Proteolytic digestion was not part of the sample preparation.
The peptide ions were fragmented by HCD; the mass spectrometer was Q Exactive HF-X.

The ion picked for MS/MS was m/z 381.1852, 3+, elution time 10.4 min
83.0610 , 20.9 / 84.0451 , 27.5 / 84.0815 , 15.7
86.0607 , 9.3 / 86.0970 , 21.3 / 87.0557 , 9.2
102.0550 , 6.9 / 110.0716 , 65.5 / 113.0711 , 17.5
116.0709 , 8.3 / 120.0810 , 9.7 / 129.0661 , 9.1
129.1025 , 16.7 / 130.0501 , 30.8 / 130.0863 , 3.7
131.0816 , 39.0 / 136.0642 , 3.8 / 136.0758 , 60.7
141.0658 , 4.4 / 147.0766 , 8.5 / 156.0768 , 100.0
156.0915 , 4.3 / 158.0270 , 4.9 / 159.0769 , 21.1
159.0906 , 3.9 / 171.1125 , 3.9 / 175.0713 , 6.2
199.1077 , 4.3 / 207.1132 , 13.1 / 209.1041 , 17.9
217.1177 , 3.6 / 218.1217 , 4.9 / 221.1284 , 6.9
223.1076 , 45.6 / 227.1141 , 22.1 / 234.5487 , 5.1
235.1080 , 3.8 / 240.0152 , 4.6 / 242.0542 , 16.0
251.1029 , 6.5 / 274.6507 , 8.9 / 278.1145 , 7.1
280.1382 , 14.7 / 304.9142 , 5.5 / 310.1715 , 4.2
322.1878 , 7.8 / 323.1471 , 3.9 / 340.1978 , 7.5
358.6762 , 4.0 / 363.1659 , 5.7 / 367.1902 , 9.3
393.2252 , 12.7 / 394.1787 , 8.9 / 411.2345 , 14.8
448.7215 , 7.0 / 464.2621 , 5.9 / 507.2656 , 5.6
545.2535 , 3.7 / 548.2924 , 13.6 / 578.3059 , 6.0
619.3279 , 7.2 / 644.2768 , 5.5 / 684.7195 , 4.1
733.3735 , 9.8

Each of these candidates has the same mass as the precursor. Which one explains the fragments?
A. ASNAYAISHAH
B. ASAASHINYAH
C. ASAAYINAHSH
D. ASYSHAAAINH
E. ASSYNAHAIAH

Result: E, ASSYNAHAIAH. Count of matched b and y ions: 3 for A, 3 for B, 2 for C, 4 for D and 12 for E.

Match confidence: confident
Annotated peaks: 156.0768 -> y1, 227.1141 -> y2, 340.1978 -> y3, 411.2345 -> y4, 548.2924 -> y5, 274.6507 -> y5++, 619.3279 -> y6, 310.1715 -> y6++, 733.3735 -> y7, 367.1902 -> y7++, 448.7215 -> y8++, 159.0769 -> b2, 209.1041 -> y2-H2O, 322.1878 -> y3-H2O, 393.2252 -> y4-H2O, 358.6762 -> y7-NH3++, 141.0658 -> b2-H2O, 131.0816 -> a2, 147.0766 -> int SS-CO, 175.0713 -> int SS, 223.1076 -> int SY-CO, 251.1029 -> int SY, 278.1145 -> int YN, 280.1382 -> int AHA, 323.1471 -> int NAH, 86.0970 -> imm. L/I, 87.0557 -> imm. N, 110.0716 -> imm. H, 136.0758 -> imm. Y